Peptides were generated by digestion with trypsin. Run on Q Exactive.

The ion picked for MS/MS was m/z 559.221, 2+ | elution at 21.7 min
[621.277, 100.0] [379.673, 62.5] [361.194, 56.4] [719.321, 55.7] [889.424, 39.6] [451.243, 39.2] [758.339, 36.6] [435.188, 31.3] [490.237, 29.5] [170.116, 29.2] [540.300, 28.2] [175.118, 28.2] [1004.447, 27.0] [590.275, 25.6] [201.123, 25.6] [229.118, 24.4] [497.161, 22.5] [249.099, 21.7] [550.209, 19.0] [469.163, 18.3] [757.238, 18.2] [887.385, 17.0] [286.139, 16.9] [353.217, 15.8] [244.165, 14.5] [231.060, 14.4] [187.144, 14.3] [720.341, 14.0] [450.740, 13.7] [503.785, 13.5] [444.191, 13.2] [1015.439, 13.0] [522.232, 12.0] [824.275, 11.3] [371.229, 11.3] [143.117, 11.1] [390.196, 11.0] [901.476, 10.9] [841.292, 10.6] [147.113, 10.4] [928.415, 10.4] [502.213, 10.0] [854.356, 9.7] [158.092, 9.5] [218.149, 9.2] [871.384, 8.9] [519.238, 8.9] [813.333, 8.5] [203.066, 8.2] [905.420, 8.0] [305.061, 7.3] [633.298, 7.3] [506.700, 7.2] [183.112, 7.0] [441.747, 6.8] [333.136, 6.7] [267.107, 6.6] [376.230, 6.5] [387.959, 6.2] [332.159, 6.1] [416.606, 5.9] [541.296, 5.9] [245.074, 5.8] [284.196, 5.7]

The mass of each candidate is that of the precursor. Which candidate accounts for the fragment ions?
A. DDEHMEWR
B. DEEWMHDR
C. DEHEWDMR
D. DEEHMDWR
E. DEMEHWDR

A, namely DDEHMEWR.

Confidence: almost certain
Peak identities: y1-NH3 158.09, y1 175.12, a2 203.07, b2 231.06, y2 361.19, y5^2 379.67, y6-H2O^2 435.19, y6^2 444.19, a4 469.16, y3 490.24, b4 497.16, p-H2O^2 550.21, y4 621.28, b6 757.24, y5 758.34, y6 887.39